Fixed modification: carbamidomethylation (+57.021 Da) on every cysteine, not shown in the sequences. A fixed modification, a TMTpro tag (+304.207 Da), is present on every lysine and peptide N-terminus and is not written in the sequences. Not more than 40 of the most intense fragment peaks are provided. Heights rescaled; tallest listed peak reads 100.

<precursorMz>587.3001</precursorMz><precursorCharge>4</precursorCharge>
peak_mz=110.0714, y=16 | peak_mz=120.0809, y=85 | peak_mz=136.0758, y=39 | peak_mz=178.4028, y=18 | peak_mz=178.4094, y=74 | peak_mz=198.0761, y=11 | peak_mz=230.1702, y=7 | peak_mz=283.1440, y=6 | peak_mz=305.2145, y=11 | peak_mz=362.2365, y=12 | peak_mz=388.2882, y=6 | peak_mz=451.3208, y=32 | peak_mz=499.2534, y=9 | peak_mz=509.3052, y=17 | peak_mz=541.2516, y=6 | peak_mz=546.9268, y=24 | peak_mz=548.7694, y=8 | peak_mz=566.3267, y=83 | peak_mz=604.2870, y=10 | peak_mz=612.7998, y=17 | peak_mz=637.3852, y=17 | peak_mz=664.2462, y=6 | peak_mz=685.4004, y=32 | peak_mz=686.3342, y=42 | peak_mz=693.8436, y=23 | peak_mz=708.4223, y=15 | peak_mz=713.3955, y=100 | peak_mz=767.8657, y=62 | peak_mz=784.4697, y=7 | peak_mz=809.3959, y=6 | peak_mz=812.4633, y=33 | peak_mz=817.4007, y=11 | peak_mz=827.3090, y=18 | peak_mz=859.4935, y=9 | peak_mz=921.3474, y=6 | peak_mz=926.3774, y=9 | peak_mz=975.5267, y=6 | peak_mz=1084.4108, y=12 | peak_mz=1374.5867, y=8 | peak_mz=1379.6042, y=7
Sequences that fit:
- GFGFVYFQNHDAADK with a sodium ion in place of a proton (+21.982 Da); the site is not settled [90%]
Protein match: Heterogeneous nuclear ribonucleoprotein A0 (HNRNPA0, Q13151)
Residues: 140-154
Neutral mass: 2345.171 Da
Peak annotations: Imm-H = 110.07, Imm-F = 120.08, Imm-Y = 136.08, whole tag = 305.21, b1 = 362.24, y1 = 451.32, b2 = 509.31, y7^2 = 548.77, b3 = 566.33, y8-17^2 = 604.29, y8^2 = 612.80, y3 = 637.39, a4 = 685.40, y9^2 = 686.33, y4 = 708.42, b4 = 713.40, y10^2 = 767.87, a5 = 784.47, b5 = 812.46, y11^2 = 817.40, b6 = 975.53

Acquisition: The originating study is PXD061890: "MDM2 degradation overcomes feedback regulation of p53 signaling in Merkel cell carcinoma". Source organism: Homo sapiens. The protease used was trypsin. The mass spectrometer used was Orbitrap Fusion Lumos, with HCD as the fragmentation method.